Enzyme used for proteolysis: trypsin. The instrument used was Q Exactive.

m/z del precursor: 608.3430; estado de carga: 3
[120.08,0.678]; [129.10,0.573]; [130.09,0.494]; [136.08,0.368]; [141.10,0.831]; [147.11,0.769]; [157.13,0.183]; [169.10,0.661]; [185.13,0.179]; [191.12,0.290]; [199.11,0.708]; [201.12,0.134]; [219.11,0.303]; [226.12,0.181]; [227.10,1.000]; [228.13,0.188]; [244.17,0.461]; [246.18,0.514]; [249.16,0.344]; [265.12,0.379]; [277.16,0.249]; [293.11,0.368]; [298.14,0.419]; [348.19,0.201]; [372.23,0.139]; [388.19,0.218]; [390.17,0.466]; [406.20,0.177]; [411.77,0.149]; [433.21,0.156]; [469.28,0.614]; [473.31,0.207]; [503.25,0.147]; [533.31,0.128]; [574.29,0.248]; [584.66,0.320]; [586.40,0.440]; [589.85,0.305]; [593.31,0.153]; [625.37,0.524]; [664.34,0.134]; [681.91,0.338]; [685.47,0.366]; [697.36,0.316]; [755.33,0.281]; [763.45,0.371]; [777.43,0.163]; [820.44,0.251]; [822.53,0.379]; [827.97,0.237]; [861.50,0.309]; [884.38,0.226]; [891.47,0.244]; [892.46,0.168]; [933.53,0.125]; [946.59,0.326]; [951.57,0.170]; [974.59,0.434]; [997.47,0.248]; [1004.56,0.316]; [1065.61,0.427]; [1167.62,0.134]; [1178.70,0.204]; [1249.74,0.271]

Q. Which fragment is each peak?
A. 147.11 = y1 +K; 246.18 = y2 +V; 473.31 = y4 +NI; 586.40 = y5 +L; 685.47 = y6 +V; 822.53 = y7 +H; 411.77 = y7 2+; 951.57 = y8 +E; 1065.61 = y9 +N; 533.31 = y9 2+; 1178.70 = y10 +L; 589.85 = y10 2+; 1249.74 = y11 +A; 625.37 = y11 2+; 681.91 = y12 2+ +L; 763.45 = y13 2+ +Y; 827.97 = y14 2+ +E; 584.66 = y15 3+ +P; 169.10 = b2 +AP; 298.14 = b3 +E; 574.29 = b5 +YL; 129.10 = y1-H2O; 130.09 = y1-NH3; 141.10 = a2; 157.13 = int(LA-CO); 185.13 = int(LA); 199.11 = int(PE-CO); 227.10 = int(PE); 228.13 = int(LN); 249.16 = int(YL-CO); 265.12 = int(EY-CO); 277.16 = int(YL); 293.11 = int(EY); 348.19 = int(YLA); 388.19 = int(EYL-H2O); 390.17 = int(PEY); 406.20 = int(EYL); 503.25 = int(PEYL); 136.08 = Y immonium

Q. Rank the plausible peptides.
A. APEYLALNEHVLNIVK
Certainty: secure, 99%